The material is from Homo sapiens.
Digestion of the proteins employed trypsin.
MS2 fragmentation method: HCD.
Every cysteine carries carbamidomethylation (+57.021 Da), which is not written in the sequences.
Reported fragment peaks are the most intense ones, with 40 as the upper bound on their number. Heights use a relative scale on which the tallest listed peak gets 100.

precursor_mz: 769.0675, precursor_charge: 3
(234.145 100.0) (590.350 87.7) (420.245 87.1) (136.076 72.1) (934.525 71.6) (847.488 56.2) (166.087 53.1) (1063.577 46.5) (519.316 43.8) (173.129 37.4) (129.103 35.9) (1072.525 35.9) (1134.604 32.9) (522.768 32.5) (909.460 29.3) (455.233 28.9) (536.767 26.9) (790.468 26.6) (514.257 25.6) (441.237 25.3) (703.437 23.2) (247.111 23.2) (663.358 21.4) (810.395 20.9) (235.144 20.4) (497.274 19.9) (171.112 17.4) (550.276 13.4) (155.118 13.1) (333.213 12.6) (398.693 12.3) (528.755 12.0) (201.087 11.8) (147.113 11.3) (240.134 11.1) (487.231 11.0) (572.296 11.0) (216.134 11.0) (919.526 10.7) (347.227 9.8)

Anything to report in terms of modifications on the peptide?
Yes, modified as follows: oxidation on M2.

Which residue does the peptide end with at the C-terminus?
It is lysine (K).

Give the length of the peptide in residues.
Peptide length = 22 residues.

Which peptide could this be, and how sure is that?
VM(+15.99)LGQHNLYVAESGSLAVSVSK
Estimated probability: 99%

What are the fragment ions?
147.113 [y1]; 234.145 [y2]; 333.213 [y3]; 420.245 [y4]; 519.316 [y5]; 590.350 [y6]; 703.437 [y7]; 790.468 [y8]; 847.488 [y9]; 934.525 [y10]; 1134.604 [y12]; 247.111 [b2]; 398.693 [b7^2]; 909.460 [b8]; 455.233 [b8^2]; 1072.525 [b9]; 536.767 [b9^2]; 129.103 [y1-H2O]; 216.134 [y2-H2O]; 171.112 [int(LG)]; 201.087 [int(AE)]; 136.076 [immonium Y]